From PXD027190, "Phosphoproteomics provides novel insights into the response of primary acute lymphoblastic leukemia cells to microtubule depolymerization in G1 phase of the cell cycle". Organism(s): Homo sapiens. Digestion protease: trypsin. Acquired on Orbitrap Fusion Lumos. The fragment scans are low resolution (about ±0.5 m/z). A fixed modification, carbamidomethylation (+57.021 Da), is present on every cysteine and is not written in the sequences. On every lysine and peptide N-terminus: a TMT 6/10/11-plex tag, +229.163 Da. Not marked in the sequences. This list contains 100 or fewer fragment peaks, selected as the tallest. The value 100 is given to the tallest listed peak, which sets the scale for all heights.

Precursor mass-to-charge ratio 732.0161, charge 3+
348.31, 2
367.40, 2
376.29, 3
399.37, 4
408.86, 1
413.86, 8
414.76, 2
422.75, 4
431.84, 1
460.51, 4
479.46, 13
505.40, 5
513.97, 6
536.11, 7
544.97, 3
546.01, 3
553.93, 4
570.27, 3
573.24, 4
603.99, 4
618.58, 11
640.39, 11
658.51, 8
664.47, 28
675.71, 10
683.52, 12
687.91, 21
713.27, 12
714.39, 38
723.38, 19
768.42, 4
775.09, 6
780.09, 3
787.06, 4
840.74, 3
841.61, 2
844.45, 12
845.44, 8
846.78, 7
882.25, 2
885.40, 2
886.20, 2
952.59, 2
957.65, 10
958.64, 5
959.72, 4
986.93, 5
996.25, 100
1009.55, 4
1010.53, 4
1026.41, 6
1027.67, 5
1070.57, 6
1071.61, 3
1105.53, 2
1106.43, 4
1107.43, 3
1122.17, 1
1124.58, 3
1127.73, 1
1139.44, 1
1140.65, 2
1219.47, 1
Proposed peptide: ETPSSILLGSNQGS[Phospho]DHSR [0.70]; alternatively ETPSSILLGS[Phospho]NQGSDHSR [0.15]; alternatively ETPSSILLGSNQGSDHS[Phospho]R [0.15]
These differ only in where the modification sits.
Source protein: MYND-type zinc finger-containing chromatin reader ZMYND8 (ZMYND8, Q9ULU4)
Species: Homo sapiens
Neutral mass: 2193.026 Da
Labelled peaks under the best match:
y3 399.37
b7²⁺ 479.46
y11-H3PO4²⁺ 570.27
y6-H3PO4 640.39
y12²⁺ 675.71
y13-H3PO4²⁺ 683.52
b5-H2O 713.27
y13-H2O²⁺ 723.38
y7-H3PO4 768.42
b6 844.45
b6 iso1 845.44
y8-H3PO4 882.25
b7 957.65
b7 iso1 958.64
y10-H3PO4 1026.41
b8 1070.57
b8 iso1 1071.61
y10 1124.58
b9 1127.73
y11-H3PO4 1139.44